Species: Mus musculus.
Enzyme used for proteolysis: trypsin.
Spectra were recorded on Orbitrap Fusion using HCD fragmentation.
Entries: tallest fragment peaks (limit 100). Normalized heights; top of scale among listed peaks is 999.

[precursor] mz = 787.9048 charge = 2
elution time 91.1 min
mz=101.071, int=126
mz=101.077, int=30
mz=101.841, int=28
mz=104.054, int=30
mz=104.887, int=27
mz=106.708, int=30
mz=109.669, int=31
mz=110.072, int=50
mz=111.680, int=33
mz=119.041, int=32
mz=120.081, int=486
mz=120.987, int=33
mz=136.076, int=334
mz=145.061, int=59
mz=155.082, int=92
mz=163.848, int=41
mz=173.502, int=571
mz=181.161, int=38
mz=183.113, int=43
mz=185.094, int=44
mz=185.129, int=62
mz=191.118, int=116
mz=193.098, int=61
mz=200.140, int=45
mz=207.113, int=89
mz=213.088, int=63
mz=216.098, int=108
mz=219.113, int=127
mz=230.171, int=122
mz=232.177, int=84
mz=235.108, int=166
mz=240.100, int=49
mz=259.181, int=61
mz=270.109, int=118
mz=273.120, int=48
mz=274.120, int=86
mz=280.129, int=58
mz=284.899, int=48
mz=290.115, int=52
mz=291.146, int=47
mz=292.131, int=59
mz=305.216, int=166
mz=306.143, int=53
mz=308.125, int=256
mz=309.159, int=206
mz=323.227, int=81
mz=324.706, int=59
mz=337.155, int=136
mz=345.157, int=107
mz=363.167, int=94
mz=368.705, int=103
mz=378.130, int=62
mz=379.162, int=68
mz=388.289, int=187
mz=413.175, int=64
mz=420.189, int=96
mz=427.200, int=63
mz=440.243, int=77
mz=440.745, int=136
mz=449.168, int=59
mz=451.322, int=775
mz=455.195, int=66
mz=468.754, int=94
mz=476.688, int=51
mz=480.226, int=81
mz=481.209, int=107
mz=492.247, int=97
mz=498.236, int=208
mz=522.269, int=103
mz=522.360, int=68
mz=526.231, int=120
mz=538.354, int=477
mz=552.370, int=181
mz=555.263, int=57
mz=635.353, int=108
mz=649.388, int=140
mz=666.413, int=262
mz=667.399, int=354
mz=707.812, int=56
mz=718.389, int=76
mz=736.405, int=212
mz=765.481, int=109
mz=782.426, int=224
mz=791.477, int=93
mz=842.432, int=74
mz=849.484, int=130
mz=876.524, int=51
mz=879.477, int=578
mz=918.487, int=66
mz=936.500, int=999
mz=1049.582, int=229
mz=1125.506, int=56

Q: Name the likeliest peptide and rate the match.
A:
- AFSGYLGPDESK(+304.21): very strong, 99%

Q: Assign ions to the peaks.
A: 936.500 is y6, 451.322 is y1, 879.477 is y5, 120.081 is immonium F, 538.354 is y2, 667.399 is y3, 136.076 is immonium Y, 308.125 is int SGY, 1049.582 is y7, 782.426 is y4, 498.236 is a5, 305.216 is intact tag, 235.108 is int FS, 649.388 is y3-H2O, 219.113 is b2, 526.231 is b5, 270.109 is int GPD, 191.118 is a2, 345.157 is b4-H2O, 363.167 is b4, 468.754 is y6^2, 155.082 is int GP, 207.113 is int FS-CO, 274.120 is int FSG-H2O, 455.195 is int FSGY, 918.487 is y6-H2O, 213.088 is int PD, 292.131 is int FSG, 145.061 is int SG, 306.143 is b3, 290.115 is int SGY-H2O, 185.094 is int PD-CO

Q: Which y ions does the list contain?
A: y1, y2, y3, y4, y5, y6 and y7.

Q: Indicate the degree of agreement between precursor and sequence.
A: The calculated value is m/z 787.9047, and the resulting error is +0.1 ppm.

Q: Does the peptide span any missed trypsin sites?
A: Missed cleavages: none.